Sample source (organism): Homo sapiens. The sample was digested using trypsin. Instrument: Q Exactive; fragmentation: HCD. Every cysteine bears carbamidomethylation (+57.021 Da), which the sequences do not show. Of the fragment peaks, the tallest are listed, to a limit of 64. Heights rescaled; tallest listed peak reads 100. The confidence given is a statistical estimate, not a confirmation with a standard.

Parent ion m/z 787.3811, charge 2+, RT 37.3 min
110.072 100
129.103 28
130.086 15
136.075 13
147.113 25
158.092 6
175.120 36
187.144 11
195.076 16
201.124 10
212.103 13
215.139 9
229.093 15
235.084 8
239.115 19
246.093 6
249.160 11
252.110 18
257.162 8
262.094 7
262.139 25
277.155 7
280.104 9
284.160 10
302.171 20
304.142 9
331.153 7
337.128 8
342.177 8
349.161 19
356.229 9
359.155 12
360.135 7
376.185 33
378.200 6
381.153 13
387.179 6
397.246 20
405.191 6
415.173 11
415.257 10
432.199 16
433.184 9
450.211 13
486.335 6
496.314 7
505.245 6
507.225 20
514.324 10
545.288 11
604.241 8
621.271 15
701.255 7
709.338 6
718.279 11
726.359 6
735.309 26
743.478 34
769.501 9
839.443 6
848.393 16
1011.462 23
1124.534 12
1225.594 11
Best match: PNHTIYINNMNDK
Match confidence: 0.99
Calculated mass: 1572.7355 Da
Error: +7.7 ppm
Bond coverage: 11 of 12
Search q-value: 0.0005
Protein: U2 small nuclear ribonucleoprotein B'' (SNRPB2, P08579)
Residues: 5-17
Species: Homo sapiens
Assigned peaks:
mz,ion
110.072,immonium H
129.103,y1-H2O
130.086,y1-NH3
136.075,immonium Y
147.113,y1
187.144,internal TI-CO
195.076,b2-NH3
212.103,b2
215.139,internal TI
229.093,internal NN
239.115,internal HT
246.093,internal NM
249.160,internal IY-CO
252.110,internal NH
262.139,y2
277.155,internal IY
331.153,b3-H2O
342.177,internal INN
349.161,b3
359.155,y3-NH3
360.135,internal NNM
376.185,y3
378.200,internal TIY
432.199,b4-H2O
433.184,b4-NH3
450.211,b4
505.245,internal YINN
507.225,y4
545.288,b5-H2O
604.241,y5-NH3
621.271,y5
709.338,b6-NH3
718.279,y6-NH3
726.359,b6
735.309,y6
839.443,b7
848.393,y7
1011.462,y8
1124.534,y9
1225.594,y10